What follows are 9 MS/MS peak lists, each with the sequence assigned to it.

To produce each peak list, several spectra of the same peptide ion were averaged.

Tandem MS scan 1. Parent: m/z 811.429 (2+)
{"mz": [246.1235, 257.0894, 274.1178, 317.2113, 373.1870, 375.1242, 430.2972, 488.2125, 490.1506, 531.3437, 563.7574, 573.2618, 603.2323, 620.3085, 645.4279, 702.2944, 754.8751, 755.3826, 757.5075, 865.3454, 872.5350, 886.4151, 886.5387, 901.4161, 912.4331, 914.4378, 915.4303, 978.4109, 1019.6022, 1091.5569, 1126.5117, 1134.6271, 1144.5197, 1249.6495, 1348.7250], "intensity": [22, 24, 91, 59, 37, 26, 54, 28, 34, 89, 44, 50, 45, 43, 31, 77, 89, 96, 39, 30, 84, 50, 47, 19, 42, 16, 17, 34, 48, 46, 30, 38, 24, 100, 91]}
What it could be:
* IC[+57.0215]VDDFDLLTIIGK, 99%
Calculated mass: 1620.8433 Da | Residues the ladder does not order: I12-K14
Peak annotations:
* 246.1235 = a2
* 274.1178 = b2
* 317.2113 = y3
* 373.1870 = b3
* 375.1242 = internal C[+57.0215]VD
* 430.2972 = y4
* 488.2125 = b4
* 490.1506 = internal C[+57.0215]VDD
* 531.3437 = y5
* 603.2323 = b5
* 754.8751 = y13^2
* 755.3826 = y13^2 M+1
* 757.5075 = y7
* 872.5350 = y8
* 978.4109 = b8
* 1019.6022 = y9
* 1134.6271 = y10
* 1249.6495 = y11
* 1348.7250 = y12

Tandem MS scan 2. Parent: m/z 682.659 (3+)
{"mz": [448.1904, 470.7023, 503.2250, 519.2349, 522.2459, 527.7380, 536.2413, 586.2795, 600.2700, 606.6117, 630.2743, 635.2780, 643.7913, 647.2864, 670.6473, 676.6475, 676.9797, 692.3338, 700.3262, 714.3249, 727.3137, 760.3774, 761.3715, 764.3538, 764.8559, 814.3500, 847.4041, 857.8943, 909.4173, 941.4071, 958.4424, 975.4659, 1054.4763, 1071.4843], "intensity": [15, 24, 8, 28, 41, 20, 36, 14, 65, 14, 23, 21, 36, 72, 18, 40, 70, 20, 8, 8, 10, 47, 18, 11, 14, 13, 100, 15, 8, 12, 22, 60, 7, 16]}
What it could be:
* LDHHHSSGSLQSLQADADK, 99%
Calculated mass: 2044.9562 Da | Residues the ladder does not order: L1-D2, H5-S6, G8-L10, D16-K19
Peak annotations:
* 448.1904 = y4
* 470.7023 = b9-H2O^2
* 503.2250 = b4
* 519.2349 = y5
* 536.2413 = b10^2
* 600.2700 = b11^2
* 606.6117 = y17^3
* 630.2743 = y6-NH3
* 635.2780 = b12-NH3^2
* 643.7913 = b12^2
* 647.2864 = y6
* 676.6475 = precursor-H2O^3
* 676.9797 = precursor-NH3^3
* 700.3262 = b13^2
* 727.3137 = b6
* 760.3774 = y7
* 761.3715 = y7 M+1
* 764.3538 = b14^2
* 764.8559 = b14^2 M+1
* 814.3500 = b7
* 847.4041 = y8
* 909.4173 = y17^2
* 941.4071 = b18-H2O^2
* 958.4424 = y9-NH3
* 975.4659 = y9
* 1071.4843 = b10

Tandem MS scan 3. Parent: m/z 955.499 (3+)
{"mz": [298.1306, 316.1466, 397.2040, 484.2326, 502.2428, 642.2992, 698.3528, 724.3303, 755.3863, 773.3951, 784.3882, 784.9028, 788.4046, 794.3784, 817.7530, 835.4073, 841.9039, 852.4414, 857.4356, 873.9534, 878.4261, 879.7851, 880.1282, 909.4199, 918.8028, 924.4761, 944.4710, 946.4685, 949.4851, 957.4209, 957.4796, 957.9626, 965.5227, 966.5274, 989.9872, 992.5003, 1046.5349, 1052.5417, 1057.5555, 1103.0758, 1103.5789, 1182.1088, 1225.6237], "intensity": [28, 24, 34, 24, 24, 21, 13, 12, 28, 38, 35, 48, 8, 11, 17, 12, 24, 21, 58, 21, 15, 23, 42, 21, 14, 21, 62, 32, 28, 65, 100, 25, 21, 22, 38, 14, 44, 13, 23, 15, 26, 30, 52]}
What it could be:
* IDSVSGTLIMTTNHVNVHEQIVESLK, 90%
Calculated mass: 2863.4750 Da | Residues the ladder does not order: I1-S3, G6-T7, T12-K26
Peak annotations:
* 316.1466 = b3
* 397.2040 = b4-H2O
* 484.2326 = b5-H2O
* 502.2428 = b5
* 642.2992 = b7-H2O
* 755.3863 = b8-H2O
* 773.3951 = b8
* 873.9534 = y15^2
* 924.4761 = y16^2
* 949.4851 = precursor-H2O^3
* 989.9872 = y17^2
* 1046.5349 = y18^2
* 1103.0758 = y19^2
* 1103.5789 = y19^2 M+1
* 1182.1088 = y21^2
* 1225.6237 = y22^2

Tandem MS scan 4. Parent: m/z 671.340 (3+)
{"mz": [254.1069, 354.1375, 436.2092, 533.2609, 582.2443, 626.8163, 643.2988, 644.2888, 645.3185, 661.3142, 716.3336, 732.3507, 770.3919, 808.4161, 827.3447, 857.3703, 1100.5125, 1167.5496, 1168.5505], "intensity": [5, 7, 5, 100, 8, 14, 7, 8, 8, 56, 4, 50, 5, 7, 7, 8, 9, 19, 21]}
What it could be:
* ILEDTHVSASGGIAQPSSSR, 90%
Calculated mass: 2010.9970 Da | Residues the ladder does not order: I1-V7, S8-G12, S17-R20
Peak annotations:
* 354.1375 = internal DTH
* 436.2092 = y4
* 533.2609 = y5
* 643.2988 = y6-H2O
* 644.2888 = y6-NH3
* 661.3142 = y6
* 732.3507 = y7
* 808.4161 = b7
* 1100.5125 = y12-NH3
* 1167.5496 = b12
* 1168.5505 = b12 M+1

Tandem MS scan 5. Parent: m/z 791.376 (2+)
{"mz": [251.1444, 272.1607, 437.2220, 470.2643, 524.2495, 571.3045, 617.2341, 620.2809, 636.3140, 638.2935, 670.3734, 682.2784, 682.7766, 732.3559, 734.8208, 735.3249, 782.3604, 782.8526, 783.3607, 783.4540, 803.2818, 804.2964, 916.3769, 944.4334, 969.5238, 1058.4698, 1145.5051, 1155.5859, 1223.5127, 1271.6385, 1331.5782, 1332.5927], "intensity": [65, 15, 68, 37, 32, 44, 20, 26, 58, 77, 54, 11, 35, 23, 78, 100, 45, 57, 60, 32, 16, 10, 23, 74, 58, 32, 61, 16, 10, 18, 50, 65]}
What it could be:
* IHWSNPDEGWVGGK, 90%
Calculated mass: 1580.7372 Da | Residues the ladder does not order: P6-D7, E8-K14
Peak annotations:
* 251.1444 = b2
* 437.2220 = b3
* 524.2495 = b4
* 620.2809 = b5-H2O
* 638.2935 = b5
* 732.3559 = y7
* 734.8208 = y13^2
* 735.3249 = y13^2 M+1
* 782.3604 = precursor-H2O^2
* 782.8526 = precursor-NH3^2
* 783.3607 = precursor-NH3^2 M+1
* 944.4334 = y9
* 1058.4698 = y10
* 1145.5051 = y11
* 1331.5782 = y12
* 1332.5927 = y12 M+1

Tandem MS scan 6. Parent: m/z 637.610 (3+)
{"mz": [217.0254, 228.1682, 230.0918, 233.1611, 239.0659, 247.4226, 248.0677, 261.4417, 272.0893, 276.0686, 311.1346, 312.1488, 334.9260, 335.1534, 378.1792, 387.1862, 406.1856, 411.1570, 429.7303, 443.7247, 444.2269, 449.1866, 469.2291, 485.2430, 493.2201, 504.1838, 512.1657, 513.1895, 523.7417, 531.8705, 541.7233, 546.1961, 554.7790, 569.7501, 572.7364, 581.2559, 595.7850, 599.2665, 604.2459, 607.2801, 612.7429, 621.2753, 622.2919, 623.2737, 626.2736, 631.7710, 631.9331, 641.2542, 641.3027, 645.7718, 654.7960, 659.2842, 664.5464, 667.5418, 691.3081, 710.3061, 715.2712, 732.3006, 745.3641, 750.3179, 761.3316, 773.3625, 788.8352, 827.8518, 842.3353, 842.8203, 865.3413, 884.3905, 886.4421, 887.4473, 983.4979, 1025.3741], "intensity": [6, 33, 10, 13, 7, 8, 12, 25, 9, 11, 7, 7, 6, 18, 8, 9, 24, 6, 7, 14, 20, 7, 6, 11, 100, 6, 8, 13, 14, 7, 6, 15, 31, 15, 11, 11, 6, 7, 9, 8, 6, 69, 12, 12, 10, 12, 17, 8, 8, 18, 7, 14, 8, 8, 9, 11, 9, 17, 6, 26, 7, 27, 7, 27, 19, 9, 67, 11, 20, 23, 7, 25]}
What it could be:
* KVPC[+57.0215]SSNLC[+57.0215]DEQSAC[+57.0215]R, 99%
Calculated mass: 1909.8081 Da | Residues the ladder does not order: K1-V2, P3-C4, S5-N7, C15-R16
Peak annotations:
* 228.1682 = b2
* 248.0677 = internal C[+57.0215]S
* 276.0686 = internal C[+57.0215]D
* 311.1346 = y5^2
* 335.1534 = y2
* 378.1792 = b7-H2O^2
* 387.1862 = b7^2
* 406.1856 = y3
* 443.7247 = b8^2
* 485.2430 = b4
* 493.2201 = y4
* 504.1838 = y8-H2O^2
* 513.1895 = y8^2
* 523.7417 = b9^2
* 546.1961 = internal PC[+57.0215]SSN
* 572.7364 = b10-NH3^2
* 581.2559 = b10^2
* 604.2459 = y5-NH3
* 621.2753 = y5
* 631.9331 = precursor-NH3^3
* 641.3027 = b6-H2O
* 645.7718 = b11^2
* 659.2842 = internal PC[+57.0215]SSNL
* 732.3006 = y6-H2O
* 745.3641 = a7
* 750.3179 = y6
* 773.3625 = b7
* 788.8352 = b14^2
* 842.3353 = y14^2
* 865.3413 = y7
* 886.4421 = b8
* 1025.3741 = y8

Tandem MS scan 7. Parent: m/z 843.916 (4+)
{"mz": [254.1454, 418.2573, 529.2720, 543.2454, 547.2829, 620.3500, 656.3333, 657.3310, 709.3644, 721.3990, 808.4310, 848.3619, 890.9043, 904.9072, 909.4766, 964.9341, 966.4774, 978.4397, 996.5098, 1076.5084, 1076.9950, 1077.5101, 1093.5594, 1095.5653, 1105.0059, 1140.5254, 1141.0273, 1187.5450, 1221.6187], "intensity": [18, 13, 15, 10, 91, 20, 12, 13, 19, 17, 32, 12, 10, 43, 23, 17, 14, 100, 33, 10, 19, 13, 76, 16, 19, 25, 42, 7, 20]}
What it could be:
* HELYIESSVEGPHC[+57.0215]GLFPVGAPSTSTTTTGLK, 90%
Calculated mass: 3371.6344 Da | Residues the ladder does not order: H1-Y4, E6-E10, G11-G15, P18-V19, T29-K32
Peak annotations:
* 254.1454 = internal PVG
* 418.2573 = y4
* 543.2454 = b4
* 547.2829 = y11^2
* 620.3500 = y6
* 656.3333 = b5
* 709.3644 = y15^2
* 721.3990 = y7
* 808.4310 = y8
* 848.3619 = b15^2
* 904.9072 = b16^2
* 909.4766 = y9
* 978.4397 = b17^2
* 996.5098 = y10
* 1076.5084 = b19^2
* 1076.9950 = b19^2 M+1
* 1077.5101 = b19^2 M+2
* 1093.5594 = y11
* 1105.0059 = b20^2
* 1140.5254 = b21^2
* 1141.0273 = b21^2 M+1
* 1187.5450 = b10
* 1221.6187 = y13

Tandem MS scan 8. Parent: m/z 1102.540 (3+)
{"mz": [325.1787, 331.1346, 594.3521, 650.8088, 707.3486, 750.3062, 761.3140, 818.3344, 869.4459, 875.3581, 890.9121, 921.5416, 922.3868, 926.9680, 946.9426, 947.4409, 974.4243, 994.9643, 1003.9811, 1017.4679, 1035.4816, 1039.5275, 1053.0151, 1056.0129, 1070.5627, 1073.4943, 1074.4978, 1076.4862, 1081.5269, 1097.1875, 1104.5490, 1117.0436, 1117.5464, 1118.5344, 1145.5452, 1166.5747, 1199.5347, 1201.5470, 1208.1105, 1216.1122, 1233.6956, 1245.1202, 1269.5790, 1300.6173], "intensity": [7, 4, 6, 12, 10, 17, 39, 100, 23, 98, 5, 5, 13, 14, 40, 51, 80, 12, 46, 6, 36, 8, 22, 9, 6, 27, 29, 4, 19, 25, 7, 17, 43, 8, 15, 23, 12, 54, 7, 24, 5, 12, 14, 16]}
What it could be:
* IGC[+57.0215]SQGFTALYAGGANPNLLVGAVVGGPDMQDR, 90%
Calculated mass: 3304.5969 Da | Residues the ladder does not order: I1-C3, S4-F7, T8-A9, Y11-A12, G13-N16, P17-L19, G22-A23, P28-R33
Peak annotations:
* 325.1787 = internal PNL
* 331.1346 = b3
* 594.3521 = internal PNLLVG
* 650.8088 = y13^2
* 707.3486 = y14^2
* 750.3062 = b7
* 761.3140 = y6
* 818.3344 = y7
* 869.4459 = y17^2
* 875.3581 = y8
* 922.3868 = b9
* 974.4243 = y9
* 1017.4679 = b10-H2O
* 1035.4816 = b10
* 1073.4943 = y10
* 1074.4978 = y10 M+1
* 1201.5470 = y12
* 1269.5790 = b12
* 1300.6173 = y13

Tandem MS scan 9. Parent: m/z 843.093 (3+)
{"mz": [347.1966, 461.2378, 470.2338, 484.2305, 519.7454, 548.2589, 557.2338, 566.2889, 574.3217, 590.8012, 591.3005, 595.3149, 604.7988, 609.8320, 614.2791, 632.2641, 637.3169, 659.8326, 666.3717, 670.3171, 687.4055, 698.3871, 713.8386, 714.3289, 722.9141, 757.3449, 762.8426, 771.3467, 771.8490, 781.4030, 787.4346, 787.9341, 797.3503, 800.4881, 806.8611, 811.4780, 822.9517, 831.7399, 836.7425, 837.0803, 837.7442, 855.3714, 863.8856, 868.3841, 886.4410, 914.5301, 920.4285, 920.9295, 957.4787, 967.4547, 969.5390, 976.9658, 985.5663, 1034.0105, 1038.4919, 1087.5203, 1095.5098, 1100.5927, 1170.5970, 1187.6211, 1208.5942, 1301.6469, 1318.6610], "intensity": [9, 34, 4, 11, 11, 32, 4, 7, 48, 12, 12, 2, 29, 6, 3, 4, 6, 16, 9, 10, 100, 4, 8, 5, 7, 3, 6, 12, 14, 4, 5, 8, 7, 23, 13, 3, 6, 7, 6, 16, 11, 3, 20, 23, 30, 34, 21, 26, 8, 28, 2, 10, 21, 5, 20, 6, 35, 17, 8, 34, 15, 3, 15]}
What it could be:
* IDSHLAC[+57.0215]AVAGIMSDAN[+0.9840]ILINTAR, 99%
Calculated mass: 2526.2570 Da | Residues the ladder does not order: I1-L5, T22-R24
Peak annotations:
* 347.1966 = y3
* 461.2378 = y4
* 484.2305 = b9^2
* 519.7454 = b10^2
* 548.2589 = b11^2
* 566.2889 = b5
* 574.3217 = y5
* 604.7988 = b12^2
* 637.3169 = b6
* 670.3171 = b13^2
* 687.4055 = y6
* 713.8386 = b14^2
* 714.3289 = b14^2 M+1
* 771.3467 = b15^2
* 771.8490 = b15^2 M+1
* 797.3503 = b7
* 800.4881 = y7
* 806.8611 = b16^2
* 837.0803 = precursor-H2O^3
* 855.3714 = b17-H2O^2
* 868.3841 = b8
* 920.9295 = b18^2
* 967.4547 = b9
* 1034.0105 = b20^2
* 1038.4919 = b10
* 1095.5098 = b11
* 1170.5970 = y11-H2O
* 1208.5942 = b12
* 1301.6469 = y12-H2O

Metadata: Species: Zea mays. Method used for fragmentation: CID.